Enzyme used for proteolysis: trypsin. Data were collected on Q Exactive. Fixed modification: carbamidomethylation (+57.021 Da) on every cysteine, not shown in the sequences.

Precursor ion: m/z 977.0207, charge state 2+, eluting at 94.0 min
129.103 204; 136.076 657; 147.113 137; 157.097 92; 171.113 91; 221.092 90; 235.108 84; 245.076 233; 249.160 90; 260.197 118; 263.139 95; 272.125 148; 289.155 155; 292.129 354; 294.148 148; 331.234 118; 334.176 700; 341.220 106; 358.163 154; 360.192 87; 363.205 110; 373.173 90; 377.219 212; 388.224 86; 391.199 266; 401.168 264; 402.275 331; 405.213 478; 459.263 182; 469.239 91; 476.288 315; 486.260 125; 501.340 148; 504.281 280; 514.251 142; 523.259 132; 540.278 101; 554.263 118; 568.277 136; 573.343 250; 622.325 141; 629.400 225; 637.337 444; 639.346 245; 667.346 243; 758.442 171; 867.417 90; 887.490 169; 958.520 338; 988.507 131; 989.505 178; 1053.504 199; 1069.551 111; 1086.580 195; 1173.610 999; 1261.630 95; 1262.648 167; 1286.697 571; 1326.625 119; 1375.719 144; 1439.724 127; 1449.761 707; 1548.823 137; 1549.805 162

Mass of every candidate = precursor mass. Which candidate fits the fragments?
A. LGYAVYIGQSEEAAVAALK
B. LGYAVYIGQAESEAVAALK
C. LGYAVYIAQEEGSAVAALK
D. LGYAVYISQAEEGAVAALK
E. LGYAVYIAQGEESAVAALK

Pick D, LGYAVYISQAEEGAVAALK.

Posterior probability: 99%
Identified fragments: y1-H2O 129.103, immonium Y 136.076, y1 147.113, b2 171.113, int GY 221.092, int YA 235.108, y2 260.197, int VY 263.139, int GYA 292.129, y3 331.234, b3 334.176, a4 377.219, int GYAV 391.199, y4 402.275, b4 405.213, a5 476.288, y5 501.340, b5 504.281, y7 629.400, b6 667.346, y8 758.442, y9 887.490, y10 958.520, y11-NH3 1069.551, y11 1086.580, y12 1173.610, y13 1286.697, y14 1449.761, y15 1548.823
Probably co-isolated: GVDEILCISVNDPFVM[+15.9949]K, 2+, precursor 976.48. Ions: b2 157.097, b3 272.125, y2 294.148, b4 401.168, b5 514.251, y5 637.337